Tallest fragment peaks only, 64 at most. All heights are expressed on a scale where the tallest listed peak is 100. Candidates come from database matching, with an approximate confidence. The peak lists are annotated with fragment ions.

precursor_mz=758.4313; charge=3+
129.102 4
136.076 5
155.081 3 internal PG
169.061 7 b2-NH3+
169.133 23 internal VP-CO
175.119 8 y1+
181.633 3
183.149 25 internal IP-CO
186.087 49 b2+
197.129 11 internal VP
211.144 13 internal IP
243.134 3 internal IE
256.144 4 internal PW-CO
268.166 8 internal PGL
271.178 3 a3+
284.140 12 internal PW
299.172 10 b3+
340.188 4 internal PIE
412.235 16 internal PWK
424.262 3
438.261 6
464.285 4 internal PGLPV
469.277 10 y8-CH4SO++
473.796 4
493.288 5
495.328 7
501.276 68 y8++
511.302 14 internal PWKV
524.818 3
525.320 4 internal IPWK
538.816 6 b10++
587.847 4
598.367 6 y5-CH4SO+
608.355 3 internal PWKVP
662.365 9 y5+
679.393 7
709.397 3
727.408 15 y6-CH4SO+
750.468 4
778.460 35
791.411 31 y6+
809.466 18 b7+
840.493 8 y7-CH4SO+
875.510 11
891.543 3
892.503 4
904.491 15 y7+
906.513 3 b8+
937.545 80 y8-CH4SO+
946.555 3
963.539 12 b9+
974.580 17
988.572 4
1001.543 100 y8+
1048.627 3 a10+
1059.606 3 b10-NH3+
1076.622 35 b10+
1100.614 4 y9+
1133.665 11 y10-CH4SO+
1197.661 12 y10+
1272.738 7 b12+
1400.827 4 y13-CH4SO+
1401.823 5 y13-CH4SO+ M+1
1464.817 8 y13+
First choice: ANIPWKVPGLPVPIENM[+15.9949]ILR [confident]
Modifications: oxidation on M17
Elemental formula: C106H173N27O26S
Error: -2.0 ppm
Intensity explained: 84%
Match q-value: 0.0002
Precursor neutral mass: 2272.272 Da

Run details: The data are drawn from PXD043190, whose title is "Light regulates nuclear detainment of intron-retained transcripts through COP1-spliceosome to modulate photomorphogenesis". Taxon: Arabidopsis thaliana. Experimental condition: genotype: DCS3 overexpression (HA tag); treatment: immunoprecipitation bait DCS3 (HA tag). Digest: trypsin. Instrument: Orbitrap Fusion, HCD.